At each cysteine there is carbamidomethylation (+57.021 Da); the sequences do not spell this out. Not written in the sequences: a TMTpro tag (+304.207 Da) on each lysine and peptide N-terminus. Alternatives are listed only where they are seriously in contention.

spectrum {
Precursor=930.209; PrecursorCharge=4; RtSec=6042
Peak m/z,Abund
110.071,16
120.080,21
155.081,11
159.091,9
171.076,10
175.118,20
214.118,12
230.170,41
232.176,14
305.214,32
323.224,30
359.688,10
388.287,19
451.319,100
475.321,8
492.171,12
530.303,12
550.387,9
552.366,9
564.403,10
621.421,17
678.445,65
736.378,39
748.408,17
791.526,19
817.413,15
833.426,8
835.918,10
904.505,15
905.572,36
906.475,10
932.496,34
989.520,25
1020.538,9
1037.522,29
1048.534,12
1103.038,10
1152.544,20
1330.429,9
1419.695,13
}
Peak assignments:
120.080 → immonium F
175.118 → y(1)
305.214 → intact tag
530.303 → y(5)
736.378 → b(5)
748.408 → y(7)
833.426 → b(6)
835.918 → y(17)^2
904.505 → a(7)
906.475 → y(9)
932.496 → b(7)
989.520 → b(8)
1037.522 → y(10)
1103.038 → y(23)^2
1152.544 → y(11)
1419.695 → y(14)
Call: SGETGPVGP[+15.9949]P[+15.9949]GSPGPP[+15.9949]GPP[+15.9949]GPPGPGIDMSAFAGLGQR
ID confidence: very low, 15%
Also possible: SGETGPVGPP[+15.9949]GSP[+15.9949]GP[+15.9949]P[+15.9949]GPPGPPGPGIDMSAFAGLGQR (very low, 10%)
The fragments leave the site open.
Measured neutral mass: 3716.807 Da

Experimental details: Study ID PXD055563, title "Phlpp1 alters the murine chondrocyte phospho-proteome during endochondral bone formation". Organism of origin: Mus musculus. Experimental condition: material: chondrocytes; extract: total protein (unenriched); fraction: 02. Enzyme used for proteolysis: trypsin. Acquisition instrument: Orbitrap Fusion Lumos.